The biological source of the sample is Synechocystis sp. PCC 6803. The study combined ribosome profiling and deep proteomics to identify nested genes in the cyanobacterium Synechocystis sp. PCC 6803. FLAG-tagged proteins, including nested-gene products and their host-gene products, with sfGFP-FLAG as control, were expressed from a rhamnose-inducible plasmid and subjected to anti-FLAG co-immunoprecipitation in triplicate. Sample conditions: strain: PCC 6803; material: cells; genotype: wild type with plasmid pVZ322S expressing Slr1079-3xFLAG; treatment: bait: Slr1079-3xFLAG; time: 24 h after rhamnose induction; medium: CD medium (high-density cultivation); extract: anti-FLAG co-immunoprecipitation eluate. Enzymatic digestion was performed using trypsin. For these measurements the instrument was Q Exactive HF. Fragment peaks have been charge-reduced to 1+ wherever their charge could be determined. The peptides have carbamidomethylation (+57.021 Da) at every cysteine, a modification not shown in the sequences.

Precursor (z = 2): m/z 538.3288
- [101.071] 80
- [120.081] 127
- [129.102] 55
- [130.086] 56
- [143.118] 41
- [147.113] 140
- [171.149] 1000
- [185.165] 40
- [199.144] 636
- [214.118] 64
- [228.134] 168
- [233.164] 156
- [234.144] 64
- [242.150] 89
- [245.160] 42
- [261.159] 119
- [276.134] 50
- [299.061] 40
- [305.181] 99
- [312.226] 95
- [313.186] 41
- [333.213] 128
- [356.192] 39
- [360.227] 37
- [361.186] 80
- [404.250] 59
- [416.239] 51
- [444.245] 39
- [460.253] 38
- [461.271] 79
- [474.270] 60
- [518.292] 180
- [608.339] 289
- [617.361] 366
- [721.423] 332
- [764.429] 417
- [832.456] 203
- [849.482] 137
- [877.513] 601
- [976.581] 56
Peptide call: VVLFVNVASK
Conf.: 0.99
Other candidates: n/a
Modifications: none
Calculated monoisotopic mass: 1074.6437 Da
Intensity explained: 71%
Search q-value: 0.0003
Taxon: Synechocystis sp.
Precursor neutral mass: 1074.643 Da
Peaks accounted for: 120.08 = imm. F, 129.10 = y1-H2O, 130.09 = y1-NH3, 147.11 = y1, 171.15 = a2, 199.14 = b2, 214.12 = internal VN, 233.16 = internal LF-CO, 234.14 = y2, 261.16 = internal LF, 305.18 = y3, 312.23 = b3, 313.19 = internal VNV, 360.23 = internal VLF, 361.19 = internal FVN, 404.25 = y4, 460.25 = internal FVNV, 474.27 = internal LFVN, 518.29 = y5, 617.36 = y6, 764.43 = y7, 877.51 = y8, 976.58 = y9